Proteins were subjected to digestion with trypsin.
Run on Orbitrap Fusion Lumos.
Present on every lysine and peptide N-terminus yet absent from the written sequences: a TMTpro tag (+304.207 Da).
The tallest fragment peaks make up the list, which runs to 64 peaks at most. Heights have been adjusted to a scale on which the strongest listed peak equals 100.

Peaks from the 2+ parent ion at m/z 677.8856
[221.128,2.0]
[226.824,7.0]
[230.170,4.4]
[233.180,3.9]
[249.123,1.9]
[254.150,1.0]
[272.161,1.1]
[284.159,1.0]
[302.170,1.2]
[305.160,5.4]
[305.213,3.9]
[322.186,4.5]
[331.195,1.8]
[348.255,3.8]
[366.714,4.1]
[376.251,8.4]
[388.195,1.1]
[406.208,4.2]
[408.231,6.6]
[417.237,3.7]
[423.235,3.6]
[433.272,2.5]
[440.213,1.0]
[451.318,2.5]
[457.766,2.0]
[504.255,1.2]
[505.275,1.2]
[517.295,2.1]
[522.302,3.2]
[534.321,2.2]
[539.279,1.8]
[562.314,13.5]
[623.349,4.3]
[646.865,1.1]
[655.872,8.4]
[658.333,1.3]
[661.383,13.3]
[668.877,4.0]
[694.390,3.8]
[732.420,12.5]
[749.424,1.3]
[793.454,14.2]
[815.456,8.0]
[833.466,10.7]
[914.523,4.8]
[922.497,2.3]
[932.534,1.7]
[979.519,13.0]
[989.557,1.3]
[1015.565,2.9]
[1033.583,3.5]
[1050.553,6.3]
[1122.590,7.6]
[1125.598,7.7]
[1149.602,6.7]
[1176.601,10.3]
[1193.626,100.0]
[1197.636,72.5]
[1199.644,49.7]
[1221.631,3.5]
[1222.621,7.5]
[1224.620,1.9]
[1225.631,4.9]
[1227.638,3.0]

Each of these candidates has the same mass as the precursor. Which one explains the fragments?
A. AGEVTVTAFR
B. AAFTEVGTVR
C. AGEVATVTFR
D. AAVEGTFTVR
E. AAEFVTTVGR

Pick C, AGEVATVTFR. Matched b and y ions by option: 10 for A, 2 for B, 16 for C, 6 for D and 2 for E.

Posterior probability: 99%
Assigned peaks: int(VAT-H2O) = 254.15; int(VAT) = 272.16; int(TVT-H2O) = 284.16; int(TVT) = 302.17; y2-NH3 = 305.16; cleaved tag = 305.21; y2 = 322.19; a1 = 348.26; b1 = 376.25; y3-NH3 = 406.21; y3 = 423.24; b2 = 433.27; y4-NH3 = 505.28; y4 = 522.30; a3 = 534.32; b3 = 562.31; y5 = 623.35; b4 = 661.38; prec-H2O²⁺ = 668.88; y6 = 694.39; b5 = 732.42; y7 = 793.45; b6-H2O = 815.46; b6 = 833.47; b7-H2O = 914.52; y8 = 922.50; b7 = 932.53; y9 = 979.52; b8-H2O = 1015.57; b8 = 1033.58